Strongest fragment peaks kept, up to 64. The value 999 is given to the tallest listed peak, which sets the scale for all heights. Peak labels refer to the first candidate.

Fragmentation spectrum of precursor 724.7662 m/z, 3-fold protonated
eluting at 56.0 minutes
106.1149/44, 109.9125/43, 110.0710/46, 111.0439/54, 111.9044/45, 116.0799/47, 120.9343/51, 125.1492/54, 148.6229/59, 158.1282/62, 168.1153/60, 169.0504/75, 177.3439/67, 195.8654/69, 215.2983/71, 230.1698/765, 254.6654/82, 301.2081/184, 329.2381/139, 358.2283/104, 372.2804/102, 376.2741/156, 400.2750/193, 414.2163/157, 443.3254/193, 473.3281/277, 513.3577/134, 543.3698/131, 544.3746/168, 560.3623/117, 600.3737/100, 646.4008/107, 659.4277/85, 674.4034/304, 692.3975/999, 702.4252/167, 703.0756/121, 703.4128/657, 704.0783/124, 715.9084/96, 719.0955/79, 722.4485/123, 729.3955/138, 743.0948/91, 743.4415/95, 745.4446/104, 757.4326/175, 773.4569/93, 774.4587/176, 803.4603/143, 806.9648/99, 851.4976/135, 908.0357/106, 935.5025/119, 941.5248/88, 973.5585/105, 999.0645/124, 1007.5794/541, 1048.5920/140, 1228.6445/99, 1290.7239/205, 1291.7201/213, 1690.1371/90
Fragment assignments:
  230.1698 cleaved tag
  358.2283 b1
  376.2741 y1
  473.3281 y2
  560.3623 y3
  600.3737 b6^2
  659.4277 y4
  719.0955 precursor-NH3^3
  722.4485 y9^2
  729.3955 b4
  757.4326 b9^2
  806.9648 b10^2
  851.4976 y11^2
  908.0357 y12^2
  973.5585 y7
Best match: [TMT6plex]-QIEELK[TMT6plex]GQEVSPK[TMT6plex] 99%
Mods: a TMT 6/10/11-plex tag on the N-terminus, a TMT 6/10/11-plex tag on K6 and a TMT 6/10/11-plex tag on K13
Molecular formula: C88[13C]12H169N20[15N]3O29
Calculated mass: 2171.2770 Da
Precursor mass error: -0.1 ppm
Matched intensity: 26%
Bonds covered: 8 of 12
Source protein: Ubiquitin carboxyl-terminal hydrolase (UCHL1, A0ABI7ZPN9)
Organism: Felis catus
Measured neutral mass: 2171.277 Da

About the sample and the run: The sample was sourced from Felis catus. Tissue bead-beaten in RIPA, spiked with beta-lactoglobulin, reduced, alkylated, acetone precipitated, trypsin/Lys-C digested, TMT 6-plex labelled, pooled, RP and SCX cleaned; nanoLC-MS/MS on Orbitrap Fusion Lumos, three injections per TMT set. Conditions of this sample: material: kidney medulla. Proteins were subjected to digestion with trypsin. Spectrometer: Orbitrap Fusion Lumos.